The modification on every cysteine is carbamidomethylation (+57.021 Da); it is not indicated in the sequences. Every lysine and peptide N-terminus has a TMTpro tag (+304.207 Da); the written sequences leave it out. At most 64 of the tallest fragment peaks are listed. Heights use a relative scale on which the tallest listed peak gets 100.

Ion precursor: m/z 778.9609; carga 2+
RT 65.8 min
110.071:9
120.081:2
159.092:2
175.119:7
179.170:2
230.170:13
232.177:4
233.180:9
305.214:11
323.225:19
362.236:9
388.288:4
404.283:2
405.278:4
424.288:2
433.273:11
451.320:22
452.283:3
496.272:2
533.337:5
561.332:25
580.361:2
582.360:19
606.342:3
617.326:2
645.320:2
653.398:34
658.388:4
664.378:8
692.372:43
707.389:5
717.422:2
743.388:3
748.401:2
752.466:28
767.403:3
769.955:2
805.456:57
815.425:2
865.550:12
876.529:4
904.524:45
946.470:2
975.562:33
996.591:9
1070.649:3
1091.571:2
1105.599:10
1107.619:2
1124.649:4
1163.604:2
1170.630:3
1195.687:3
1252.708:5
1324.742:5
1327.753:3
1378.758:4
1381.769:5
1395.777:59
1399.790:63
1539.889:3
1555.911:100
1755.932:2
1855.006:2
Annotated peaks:
305.214 → whole tag
362.236 → b1
405.278 → a2
433.273 → b2
451.320 → y1
533.337 → a3
561.332 → b3
582.360 → y2
653.398 → y3
664.378 → a4
692.372 → b4
752.466 → y4
769.955 → p-H2O++
805.456 → b5
865.550 → y5
876.529 → a6
904.524 → b6
975.562 → b7
996.591 → y6
1107.619 → y7-NH3
1124.649 → y7
1195.687 → y8
Likeliest peptide: GAQMIVAMK [99%]
Chemical formula: C56[13C]14H123N13[15N]4O17S2
Monoisotopic mass: 1555.9075 Da
Error: -0.2 ppm
Explained intensity: 50%
Bonds covered: 8 of 8
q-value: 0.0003
Source protein: Protein-serine O-palmitoleoyltransferase porcupine (Porcn, A0A8I5Y6B0)
Residues: 125-133
Observed mass: 1555.907 Da
Residues whose order the peaks leave open: none

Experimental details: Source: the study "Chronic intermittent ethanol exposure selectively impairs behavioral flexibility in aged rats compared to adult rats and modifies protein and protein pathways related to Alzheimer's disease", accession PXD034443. The sample was prepared from Rattus norvegicus. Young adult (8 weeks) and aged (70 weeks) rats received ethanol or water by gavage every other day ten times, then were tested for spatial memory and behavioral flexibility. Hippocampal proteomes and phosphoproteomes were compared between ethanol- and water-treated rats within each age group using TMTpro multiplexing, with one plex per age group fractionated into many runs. The protease used was trypsin. Which instrument? Q Exactive HF.